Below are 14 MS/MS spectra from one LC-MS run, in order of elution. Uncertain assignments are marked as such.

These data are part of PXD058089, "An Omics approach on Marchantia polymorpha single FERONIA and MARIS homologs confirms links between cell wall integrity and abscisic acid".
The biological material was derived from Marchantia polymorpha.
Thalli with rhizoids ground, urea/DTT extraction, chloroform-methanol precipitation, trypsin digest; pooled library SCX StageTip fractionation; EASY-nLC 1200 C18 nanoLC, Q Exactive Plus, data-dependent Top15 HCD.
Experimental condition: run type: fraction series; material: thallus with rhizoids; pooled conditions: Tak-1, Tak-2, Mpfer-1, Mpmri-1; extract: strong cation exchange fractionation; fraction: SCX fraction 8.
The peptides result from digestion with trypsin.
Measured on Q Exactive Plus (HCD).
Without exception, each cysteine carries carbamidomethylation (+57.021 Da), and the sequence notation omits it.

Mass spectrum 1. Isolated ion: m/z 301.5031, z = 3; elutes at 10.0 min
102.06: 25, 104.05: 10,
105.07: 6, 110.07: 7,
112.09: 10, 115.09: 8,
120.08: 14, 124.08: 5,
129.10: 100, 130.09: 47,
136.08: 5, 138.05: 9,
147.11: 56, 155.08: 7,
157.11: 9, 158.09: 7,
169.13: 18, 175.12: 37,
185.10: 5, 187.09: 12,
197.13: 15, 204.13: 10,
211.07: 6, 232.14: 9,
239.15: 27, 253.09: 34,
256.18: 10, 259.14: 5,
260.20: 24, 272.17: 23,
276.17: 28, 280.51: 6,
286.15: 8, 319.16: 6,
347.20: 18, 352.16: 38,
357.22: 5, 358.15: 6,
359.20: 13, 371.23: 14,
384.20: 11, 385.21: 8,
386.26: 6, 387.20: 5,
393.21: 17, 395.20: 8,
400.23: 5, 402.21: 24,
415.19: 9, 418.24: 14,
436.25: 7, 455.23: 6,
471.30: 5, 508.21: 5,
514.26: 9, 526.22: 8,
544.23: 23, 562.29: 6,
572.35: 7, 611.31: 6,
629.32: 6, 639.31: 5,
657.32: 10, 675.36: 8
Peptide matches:
1) VREEELK (prob. 98%)
Assignments:
  102.06 Imm-E
  112.09 Imm-R-NH3
  120.08 b2-NH3^2
  129.10 y1-H2O
  130.09 y1-NH3
  147.11 y1
  239.15 b2-NH3
  256.18 b2
  260.20 y2
  357.22 a3
  371.23 y3-H2O
  393.21 y6-H2O^2
  402.21 y6^2
  415.19 int REE
  514.26 b4
  544.23 int REEE

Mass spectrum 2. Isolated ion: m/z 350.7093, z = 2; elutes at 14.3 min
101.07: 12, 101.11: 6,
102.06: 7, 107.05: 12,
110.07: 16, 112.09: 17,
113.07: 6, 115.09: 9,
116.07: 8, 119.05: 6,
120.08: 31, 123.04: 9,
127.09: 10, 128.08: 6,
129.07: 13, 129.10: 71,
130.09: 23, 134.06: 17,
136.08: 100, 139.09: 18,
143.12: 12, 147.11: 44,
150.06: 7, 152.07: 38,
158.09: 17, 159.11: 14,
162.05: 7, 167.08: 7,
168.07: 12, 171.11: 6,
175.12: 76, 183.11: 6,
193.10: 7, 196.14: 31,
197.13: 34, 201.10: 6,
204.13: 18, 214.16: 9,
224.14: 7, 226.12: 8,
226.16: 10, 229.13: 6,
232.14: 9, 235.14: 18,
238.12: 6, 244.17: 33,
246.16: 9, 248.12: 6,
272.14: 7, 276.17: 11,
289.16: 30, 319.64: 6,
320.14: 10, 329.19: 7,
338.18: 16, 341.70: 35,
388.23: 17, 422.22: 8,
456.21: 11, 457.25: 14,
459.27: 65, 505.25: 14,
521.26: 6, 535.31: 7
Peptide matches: no confident match

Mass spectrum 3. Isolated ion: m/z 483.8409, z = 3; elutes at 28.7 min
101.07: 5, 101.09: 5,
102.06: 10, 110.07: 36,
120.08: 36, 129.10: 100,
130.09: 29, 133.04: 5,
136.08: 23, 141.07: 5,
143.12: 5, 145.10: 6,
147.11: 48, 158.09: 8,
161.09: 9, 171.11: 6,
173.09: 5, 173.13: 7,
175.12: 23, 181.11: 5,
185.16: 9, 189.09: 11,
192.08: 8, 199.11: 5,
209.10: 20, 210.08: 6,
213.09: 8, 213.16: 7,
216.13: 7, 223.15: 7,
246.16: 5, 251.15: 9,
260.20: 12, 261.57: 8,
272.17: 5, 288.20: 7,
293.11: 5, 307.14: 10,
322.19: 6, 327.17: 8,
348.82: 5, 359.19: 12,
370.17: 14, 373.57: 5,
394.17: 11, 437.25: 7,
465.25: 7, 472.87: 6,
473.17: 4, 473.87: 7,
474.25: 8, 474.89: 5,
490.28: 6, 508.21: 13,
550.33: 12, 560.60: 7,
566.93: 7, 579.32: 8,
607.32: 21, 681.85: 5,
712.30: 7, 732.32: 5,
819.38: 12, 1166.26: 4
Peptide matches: no reliable match

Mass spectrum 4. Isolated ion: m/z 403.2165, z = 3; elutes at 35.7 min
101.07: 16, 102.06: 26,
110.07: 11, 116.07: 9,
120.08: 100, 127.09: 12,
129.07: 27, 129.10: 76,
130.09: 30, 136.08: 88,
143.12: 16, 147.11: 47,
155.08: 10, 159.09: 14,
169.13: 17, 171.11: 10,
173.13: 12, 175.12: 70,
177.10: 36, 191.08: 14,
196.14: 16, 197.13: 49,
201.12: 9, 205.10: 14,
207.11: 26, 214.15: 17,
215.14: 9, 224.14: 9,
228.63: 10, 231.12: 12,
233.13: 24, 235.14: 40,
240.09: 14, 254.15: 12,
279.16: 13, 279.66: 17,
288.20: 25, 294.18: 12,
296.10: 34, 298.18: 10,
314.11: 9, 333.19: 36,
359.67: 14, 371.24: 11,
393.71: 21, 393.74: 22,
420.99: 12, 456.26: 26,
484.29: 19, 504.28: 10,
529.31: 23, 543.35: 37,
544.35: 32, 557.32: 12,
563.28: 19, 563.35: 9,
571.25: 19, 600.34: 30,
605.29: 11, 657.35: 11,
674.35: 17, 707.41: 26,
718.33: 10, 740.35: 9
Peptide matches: no reliable match

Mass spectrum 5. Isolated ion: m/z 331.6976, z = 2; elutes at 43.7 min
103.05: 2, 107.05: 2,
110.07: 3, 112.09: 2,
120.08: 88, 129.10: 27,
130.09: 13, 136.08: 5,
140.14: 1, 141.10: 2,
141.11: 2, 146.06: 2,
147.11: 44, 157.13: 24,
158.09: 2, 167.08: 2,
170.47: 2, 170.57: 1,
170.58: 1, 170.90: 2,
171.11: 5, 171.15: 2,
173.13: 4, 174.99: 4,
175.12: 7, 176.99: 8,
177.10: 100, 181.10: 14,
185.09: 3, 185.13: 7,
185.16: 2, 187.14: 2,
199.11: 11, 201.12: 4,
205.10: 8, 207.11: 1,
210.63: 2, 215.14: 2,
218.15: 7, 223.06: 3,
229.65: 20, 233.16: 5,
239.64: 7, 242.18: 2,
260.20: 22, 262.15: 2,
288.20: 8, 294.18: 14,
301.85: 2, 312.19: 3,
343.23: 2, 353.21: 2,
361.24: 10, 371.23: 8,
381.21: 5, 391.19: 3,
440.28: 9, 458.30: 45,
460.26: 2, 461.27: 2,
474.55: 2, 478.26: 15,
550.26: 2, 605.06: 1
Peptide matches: not identified

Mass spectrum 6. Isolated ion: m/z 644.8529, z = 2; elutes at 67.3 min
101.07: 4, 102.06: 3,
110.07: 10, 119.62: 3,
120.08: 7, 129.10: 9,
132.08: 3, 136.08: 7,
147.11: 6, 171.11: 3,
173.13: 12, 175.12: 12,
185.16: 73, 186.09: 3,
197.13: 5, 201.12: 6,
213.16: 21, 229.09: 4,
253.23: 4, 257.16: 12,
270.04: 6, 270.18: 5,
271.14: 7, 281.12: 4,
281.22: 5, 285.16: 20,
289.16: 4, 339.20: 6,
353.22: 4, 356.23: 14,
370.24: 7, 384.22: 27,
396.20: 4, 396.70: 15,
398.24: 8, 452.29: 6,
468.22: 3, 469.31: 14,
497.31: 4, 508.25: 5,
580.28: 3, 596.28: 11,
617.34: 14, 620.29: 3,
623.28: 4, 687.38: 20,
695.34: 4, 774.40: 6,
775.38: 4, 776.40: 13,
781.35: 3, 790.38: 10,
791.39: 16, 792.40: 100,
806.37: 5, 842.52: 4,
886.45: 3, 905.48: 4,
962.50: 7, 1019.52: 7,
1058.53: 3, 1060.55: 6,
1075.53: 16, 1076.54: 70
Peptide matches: no reliable match

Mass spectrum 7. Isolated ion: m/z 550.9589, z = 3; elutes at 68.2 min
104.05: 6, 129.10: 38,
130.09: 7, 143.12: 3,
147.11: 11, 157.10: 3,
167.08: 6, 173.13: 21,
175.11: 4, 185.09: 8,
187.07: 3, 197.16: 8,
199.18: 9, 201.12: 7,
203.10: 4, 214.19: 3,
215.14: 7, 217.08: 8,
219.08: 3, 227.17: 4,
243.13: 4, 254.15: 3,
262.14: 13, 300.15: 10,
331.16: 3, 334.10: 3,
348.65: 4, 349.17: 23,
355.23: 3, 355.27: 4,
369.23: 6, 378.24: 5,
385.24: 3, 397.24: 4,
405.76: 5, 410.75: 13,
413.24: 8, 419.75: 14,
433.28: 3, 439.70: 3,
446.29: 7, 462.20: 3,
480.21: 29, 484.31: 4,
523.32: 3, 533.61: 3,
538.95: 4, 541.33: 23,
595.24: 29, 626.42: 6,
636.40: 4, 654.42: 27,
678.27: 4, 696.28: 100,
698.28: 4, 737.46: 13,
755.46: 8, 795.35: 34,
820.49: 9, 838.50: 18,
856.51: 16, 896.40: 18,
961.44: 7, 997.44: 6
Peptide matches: none found

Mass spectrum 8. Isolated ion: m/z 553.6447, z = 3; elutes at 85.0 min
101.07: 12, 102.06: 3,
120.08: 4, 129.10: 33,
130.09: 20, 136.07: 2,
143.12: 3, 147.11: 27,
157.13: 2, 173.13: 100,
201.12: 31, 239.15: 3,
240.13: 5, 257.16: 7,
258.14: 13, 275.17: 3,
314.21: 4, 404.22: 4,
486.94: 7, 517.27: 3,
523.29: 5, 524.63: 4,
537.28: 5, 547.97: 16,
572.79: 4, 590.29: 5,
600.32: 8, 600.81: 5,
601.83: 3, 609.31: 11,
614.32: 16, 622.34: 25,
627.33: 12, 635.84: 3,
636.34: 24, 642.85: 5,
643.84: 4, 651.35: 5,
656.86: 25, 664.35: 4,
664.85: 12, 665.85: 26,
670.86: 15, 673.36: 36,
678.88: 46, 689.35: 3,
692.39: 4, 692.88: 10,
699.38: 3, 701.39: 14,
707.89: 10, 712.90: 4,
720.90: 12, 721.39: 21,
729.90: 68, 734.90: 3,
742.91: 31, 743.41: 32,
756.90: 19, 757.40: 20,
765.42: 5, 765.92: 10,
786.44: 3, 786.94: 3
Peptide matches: no confident match

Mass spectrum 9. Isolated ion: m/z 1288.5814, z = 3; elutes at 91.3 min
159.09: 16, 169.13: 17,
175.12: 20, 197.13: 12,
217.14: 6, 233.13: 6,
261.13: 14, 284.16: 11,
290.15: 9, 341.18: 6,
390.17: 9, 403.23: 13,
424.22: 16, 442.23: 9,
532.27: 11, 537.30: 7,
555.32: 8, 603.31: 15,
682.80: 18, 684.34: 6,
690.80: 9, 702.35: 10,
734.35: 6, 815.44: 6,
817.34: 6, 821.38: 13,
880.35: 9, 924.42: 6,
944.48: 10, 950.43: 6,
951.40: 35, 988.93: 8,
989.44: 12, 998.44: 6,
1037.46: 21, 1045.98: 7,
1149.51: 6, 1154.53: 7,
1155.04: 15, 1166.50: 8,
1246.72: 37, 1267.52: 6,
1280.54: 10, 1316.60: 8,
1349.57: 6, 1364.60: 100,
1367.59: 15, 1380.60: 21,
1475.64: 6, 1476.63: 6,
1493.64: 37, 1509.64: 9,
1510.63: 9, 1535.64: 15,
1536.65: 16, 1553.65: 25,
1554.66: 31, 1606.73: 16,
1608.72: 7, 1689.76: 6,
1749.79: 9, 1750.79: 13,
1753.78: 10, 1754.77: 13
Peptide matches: unidentified

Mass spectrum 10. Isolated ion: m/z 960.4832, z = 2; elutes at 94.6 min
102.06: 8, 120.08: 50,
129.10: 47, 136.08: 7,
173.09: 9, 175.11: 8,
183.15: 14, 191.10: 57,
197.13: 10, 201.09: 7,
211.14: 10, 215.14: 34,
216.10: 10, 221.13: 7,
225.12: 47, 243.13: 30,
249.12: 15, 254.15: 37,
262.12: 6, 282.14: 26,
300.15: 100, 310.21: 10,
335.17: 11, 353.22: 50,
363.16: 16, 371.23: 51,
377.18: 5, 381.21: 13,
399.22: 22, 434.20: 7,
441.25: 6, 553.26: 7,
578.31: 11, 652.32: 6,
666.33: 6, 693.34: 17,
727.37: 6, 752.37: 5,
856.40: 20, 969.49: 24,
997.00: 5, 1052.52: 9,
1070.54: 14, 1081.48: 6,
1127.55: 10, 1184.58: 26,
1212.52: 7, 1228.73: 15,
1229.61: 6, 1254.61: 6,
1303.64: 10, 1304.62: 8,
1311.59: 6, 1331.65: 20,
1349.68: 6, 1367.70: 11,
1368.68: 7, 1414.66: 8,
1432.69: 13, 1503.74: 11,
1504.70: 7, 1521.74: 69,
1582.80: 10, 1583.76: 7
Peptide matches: none found

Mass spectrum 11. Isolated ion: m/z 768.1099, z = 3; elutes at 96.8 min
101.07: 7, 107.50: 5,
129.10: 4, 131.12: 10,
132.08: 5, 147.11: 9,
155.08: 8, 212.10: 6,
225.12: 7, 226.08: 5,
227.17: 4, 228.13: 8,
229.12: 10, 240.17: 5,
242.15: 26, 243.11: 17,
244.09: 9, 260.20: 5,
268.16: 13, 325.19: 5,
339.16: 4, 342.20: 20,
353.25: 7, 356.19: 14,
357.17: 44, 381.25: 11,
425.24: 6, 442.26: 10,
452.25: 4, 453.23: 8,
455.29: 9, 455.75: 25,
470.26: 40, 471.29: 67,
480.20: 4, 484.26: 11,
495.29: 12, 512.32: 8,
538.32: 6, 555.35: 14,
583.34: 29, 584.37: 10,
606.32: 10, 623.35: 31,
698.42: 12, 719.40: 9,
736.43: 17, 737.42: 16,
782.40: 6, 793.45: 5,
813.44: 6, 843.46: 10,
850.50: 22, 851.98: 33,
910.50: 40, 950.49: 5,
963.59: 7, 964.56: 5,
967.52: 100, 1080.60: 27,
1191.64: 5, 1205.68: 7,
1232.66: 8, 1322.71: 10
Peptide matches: unassigned

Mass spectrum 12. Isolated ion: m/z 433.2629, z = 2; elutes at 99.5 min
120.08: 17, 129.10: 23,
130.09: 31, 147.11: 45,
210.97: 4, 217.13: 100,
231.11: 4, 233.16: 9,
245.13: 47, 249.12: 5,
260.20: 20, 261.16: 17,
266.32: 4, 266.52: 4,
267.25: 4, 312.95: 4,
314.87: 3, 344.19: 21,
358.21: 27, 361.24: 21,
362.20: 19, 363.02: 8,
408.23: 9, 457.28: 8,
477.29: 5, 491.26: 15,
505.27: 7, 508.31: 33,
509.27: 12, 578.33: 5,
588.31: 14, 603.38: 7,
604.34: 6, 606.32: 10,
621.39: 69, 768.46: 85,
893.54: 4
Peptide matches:
1) SAKAFTLK (prob. 55%)
Assignments:
  120.08 Imm-F
  129.10 y1-H2O
  130.09 y1-NH3
  147.11 y1
  260.20 y2
  344.19 int FTL-H2O
  358.21 b4
  361.24 y3
  362.20 int FTL
  505.27 b5
  508.31 y4
  578.33 a6
  588.31 b6-H2O
  606.32 b6

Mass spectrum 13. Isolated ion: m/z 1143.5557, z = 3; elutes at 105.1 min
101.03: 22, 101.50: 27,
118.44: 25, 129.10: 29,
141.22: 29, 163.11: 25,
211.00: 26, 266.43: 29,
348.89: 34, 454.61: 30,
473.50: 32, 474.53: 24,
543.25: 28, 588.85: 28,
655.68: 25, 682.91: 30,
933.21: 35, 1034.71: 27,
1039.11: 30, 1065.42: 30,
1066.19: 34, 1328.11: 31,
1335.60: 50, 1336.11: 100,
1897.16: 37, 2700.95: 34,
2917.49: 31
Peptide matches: unassigned

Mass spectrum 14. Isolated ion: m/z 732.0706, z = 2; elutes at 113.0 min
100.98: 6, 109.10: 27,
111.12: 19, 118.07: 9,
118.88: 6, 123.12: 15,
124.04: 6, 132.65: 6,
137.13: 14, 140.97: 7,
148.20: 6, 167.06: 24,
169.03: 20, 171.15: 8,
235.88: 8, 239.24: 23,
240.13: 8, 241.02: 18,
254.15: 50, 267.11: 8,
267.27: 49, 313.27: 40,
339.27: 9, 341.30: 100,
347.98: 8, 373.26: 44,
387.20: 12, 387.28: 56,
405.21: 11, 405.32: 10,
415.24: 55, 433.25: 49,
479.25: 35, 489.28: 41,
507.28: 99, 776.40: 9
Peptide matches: unassigned